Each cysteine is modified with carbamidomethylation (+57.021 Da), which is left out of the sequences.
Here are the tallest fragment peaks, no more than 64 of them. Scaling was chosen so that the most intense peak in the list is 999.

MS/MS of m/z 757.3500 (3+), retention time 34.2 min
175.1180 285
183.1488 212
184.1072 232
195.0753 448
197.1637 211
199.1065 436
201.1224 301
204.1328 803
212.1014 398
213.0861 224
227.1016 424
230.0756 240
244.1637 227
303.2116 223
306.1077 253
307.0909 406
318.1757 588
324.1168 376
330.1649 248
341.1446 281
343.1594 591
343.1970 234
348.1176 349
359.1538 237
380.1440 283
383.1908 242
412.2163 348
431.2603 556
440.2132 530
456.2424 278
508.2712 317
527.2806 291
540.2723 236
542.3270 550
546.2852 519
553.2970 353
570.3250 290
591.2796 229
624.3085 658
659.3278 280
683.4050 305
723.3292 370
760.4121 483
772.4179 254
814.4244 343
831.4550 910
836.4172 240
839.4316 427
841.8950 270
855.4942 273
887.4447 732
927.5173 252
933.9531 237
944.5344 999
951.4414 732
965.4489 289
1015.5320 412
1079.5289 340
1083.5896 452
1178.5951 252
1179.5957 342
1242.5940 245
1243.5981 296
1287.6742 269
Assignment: NPETEQESLYKDLDQM[Oxidation]SVK
Estimated confidence: highly likely, 90%
Modifications: oxidation on M16
Error: -6.1 ppm
Protein match: N-acetylmuramic acid 6-phosphate etherase (murQ, A5FAF8)
Location: 5-23
Taxon: Flavobacterium johnsoniae
Marked peaks:
- a2, 184.11
- b2-NH3, 195.08
- b2, 212.10
- b3-NH3, 324.12
- b3, 341.14
- y9-CH4SO²⁺, 508.27
- y9²⁺, 540.27
- y5-NH3, 591.28
- y6-CH4SO, 659.33
- y6, 723.33
- y7-CH4SO, 772.42
- y7, 836.42
- y14-NH3²⁺, 841.90
- y8-CH4SO, 887.44
- y8, 951.44
- y16²⁺, 965.45
- y9-CH4SO, 1015.53
- y9, 1079.53
- y10-CH4SO, 1178.60
- y10-CH4SO isotope, 1179.60
- y10, 1242.59
- y10 isotope, 1243.60

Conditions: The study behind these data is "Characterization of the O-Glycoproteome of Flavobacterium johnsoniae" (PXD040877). Taxonomy: Flavobacterium johnsoniae UW101. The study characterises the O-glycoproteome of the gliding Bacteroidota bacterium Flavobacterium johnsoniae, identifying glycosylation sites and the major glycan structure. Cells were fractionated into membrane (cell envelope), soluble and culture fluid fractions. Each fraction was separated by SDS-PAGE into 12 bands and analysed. Sample details: strain: UW101; material: soluble fraction; extract: SDS-PAGE gel bands, trypsin digest. Protease for the digest: trypsin. Run on Orbitrap Fusion Lumos.